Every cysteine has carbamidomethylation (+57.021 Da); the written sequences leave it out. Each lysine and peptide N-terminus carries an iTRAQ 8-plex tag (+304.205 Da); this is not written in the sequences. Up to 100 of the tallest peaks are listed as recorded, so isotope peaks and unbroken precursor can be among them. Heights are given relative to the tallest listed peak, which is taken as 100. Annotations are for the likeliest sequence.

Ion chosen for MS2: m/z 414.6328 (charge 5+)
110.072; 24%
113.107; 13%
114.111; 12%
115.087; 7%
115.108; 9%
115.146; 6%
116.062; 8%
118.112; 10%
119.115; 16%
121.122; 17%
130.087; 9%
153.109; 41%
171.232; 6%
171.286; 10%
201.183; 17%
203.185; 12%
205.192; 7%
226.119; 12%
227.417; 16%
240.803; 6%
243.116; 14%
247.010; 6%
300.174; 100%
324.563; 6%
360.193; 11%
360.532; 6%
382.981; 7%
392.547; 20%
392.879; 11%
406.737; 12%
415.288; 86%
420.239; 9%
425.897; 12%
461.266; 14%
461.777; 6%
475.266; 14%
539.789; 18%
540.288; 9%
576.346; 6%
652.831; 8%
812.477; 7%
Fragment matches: 420.239: b(1)+ +D | 576.346: b(2)+ +R | 812.477: b(4)+ +VH | 406.737: b(4)++ | 475.266: b(5)++ +H | 539.789: b(6)++ +E | 360.193: b(6)+++ | 392.547: b(7)+++ +P | 110.072: Imm-H | 113.107: reporter | 114.111: reporter | 115.108: reporter | 118.112: reporter | 119.115: reporter | 121.122: reporter | 392.879: b(7)+++ M+1 | 540.288: b(6)++ M+1
Top hit: DRVHHEPQLSDK (prob. 95%)
Modifications: only the fixed ones
Elemental formula: C75[13C]14H145N27[15N]2O27
Calculated monoisotopic mass: 2068.1275 Da
Error: +0.1 ppm
Intensity explained: 34%
Cleavages seen: 6 of 11
Observed mass: 2068.128 Da

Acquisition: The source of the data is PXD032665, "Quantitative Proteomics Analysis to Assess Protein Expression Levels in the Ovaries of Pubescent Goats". Material from Capra hircus was analysed. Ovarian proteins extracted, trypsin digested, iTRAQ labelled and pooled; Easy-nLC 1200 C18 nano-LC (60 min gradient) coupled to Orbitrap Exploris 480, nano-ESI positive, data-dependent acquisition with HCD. Experimental condition: strain: Anhui white goat; material: ovary; itraq mix: prepubertal and pubertal ovaries. Digestion of the proteins employed trypsin.